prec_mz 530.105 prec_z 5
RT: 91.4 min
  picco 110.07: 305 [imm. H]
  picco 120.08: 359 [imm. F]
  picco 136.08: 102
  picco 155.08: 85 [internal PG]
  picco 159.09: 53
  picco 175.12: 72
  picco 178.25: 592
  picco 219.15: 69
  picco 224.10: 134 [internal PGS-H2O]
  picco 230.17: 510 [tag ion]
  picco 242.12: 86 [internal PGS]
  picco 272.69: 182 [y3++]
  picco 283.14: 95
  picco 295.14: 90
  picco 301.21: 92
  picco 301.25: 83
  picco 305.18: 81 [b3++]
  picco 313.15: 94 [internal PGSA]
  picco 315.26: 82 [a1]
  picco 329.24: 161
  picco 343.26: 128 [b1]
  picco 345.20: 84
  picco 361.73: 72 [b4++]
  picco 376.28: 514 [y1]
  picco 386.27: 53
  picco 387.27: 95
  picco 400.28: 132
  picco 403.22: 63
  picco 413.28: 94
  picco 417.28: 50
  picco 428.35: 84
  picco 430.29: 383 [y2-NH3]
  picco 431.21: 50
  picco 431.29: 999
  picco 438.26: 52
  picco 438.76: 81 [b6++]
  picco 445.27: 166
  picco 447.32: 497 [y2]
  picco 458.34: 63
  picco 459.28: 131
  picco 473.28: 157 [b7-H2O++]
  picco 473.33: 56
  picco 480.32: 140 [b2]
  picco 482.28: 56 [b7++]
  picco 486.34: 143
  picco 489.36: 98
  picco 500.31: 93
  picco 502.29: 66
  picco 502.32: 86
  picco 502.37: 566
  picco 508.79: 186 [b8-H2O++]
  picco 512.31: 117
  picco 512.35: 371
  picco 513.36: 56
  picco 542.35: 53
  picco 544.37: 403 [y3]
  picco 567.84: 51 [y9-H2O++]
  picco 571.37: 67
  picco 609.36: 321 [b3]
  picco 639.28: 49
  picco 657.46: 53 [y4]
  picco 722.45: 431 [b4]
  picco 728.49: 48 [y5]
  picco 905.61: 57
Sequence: (tmt)-LHELPGSAVFVDESHAALPAK(tmt)
Chance of being right: 0.99
Formula: C115[13C]8H194N28[15N]2O34 | Calculated monoisotopic mass: 2645.4583 Da | Explained intensity: 50% | Protein match: CRISPR-associated HD domain protein (Dhaf_2186, B8FSK9) | Stretches of unproven order: P5-G6, A8-A16

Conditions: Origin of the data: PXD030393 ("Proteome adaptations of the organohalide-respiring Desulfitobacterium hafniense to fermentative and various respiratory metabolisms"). Species of origin: Desulfitobacterium hafniense DCB-2. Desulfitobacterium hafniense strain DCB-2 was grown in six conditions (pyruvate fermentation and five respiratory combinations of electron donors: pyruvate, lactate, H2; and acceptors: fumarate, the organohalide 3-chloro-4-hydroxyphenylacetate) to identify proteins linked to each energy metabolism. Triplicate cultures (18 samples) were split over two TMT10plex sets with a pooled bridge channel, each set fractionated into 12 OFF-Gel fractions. Recorded for this sample: strain: DCB-2; material: cells; extract: OFF-Gel peptide fraction; fraction: 05. enzyme=trypsin. Instrument: Orbitrap Fusion Lumos, HCD.